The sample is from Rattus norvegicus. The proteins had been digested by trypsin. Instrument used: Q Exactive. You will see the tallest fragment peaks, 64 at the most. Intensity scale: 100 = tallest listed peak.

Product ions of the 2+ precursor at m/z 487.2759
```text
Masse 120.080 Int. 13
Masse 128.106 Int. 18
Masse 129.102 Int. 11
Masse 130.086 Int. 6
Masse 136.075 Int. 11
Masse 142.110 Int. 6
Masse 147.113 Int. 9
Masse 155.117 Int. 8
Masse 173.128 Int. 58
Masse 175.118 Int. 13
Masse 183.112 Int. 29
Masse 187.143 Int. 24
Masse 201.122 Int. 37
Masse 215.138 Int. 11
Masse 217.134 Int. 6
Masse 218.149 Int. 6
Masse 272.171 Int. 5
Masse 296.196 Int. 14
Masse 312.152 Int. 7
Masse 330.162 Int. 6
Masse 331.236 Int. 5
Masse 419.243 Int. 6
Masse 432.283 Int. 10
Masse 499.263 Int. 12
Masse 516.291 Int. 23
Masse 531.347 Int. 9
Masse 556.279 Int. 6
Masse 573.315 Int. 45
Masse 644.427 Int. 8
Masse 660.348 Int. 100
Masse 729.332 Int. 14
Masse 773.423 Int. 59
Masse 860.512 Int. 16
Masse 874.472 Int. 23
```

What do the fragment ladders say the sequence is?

Precursor neutral mass is 972.537 Da (m/z 487.2759, charge state 2+).

y ladder (C-terminus first), start = water + proton (19.018):
y1 175.118: +156.100 = R
y3 419.243: +244.125 = perhaps F + P, or L/I + M (order unknown)
y4 516.291: +97.048 = P
y5 573.315: +57.024 = G
y6 660.348: +87.033 = S
y7 773.423: +113.075 = L/I
y8 874.472: +101.049 = T
Interval from the last y ion to the full peptide (MH+): 99.07 = V

So far the sequence reads VTLSGP(244.125 Da)R, with masses in place of the unread parts. Mass does not tell L from I, so L stands for either.

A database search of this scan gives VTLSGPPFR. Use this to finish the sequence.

244.125: PF, 244.121 by calculation
Calculated mass 972.539 Da; observed 972.537 Da.

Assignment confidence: 0.99
What each peak is:
- 120.080: F immonium
- 173.128: a2
- 175.118: y1
- 183.112: b2-H2O
- 187.143: int TL-CO
- 201.122: b2
- 215.138: int TL
- 296.196: b3-H2O
- 419.243: y3
- 499.263: y4-NH3
- 516.291: y4
- 556.279: y5-NH3
- 573.315: y5
- 660.348: y6
- 773.423: y7
- 874.472: y8
Probably mixed in: LSEIVTLAK/2 at m/z 487.30, with y1 147.113, y2 218.149, b3 330.162, y4 432.283, y5 531.347, y6 644.427